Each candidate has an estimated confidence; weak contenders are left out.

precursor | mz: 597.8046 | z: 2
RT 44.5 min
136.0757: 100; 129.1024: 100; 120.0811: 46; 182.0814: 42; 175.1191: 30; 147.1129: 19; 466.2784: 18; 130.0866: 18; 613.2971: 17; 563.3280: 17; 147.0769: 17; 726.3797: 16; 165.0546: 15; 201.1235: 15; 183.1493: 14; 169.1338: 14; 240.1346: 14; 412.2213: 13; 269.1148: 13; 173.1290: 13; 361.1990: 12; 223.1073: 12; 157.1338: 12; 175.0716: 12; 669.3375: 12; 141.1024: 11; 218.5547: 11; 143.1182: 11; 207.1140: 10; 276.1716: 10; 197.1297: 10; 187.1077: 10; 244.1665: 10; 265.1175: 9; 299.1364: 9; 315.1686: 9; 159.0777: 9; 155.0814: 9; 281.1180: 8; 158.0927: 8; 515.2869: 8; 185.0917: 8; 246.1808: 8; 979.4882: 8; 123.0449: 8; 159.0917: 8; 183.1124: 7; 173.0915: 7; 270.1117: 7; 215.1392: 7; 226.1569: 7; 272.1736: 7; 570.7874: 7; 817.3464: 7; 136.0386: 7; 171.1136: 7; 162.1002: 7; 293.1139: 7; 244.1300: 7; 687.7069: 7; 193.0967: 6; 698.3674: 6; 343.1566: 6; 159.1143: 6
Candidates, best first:
1) KGEPNSIISSY [95%]
PTMs: none; Calculated mass: 1193.5928 Da; Cleavages seen: 6 of 10; Measured neutral mass: 1193.595 Da
Matched peaks:
136.0757	immonium Y
182.0814	y1
613.2971	b6
726.3797	b7
412.2213	b4
269.1148	y2
299.1364	int(PNS)
315.1686	b3

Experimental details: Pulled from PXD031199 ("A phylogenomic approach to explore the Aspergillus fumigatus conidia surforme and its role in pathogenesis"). Conditions of this sample: material: conidial surface peptides (trypsin shaving); medium: potato dextrose agar. Enzyme: trypsin. For these measurements the instrument was Q Exactive HF.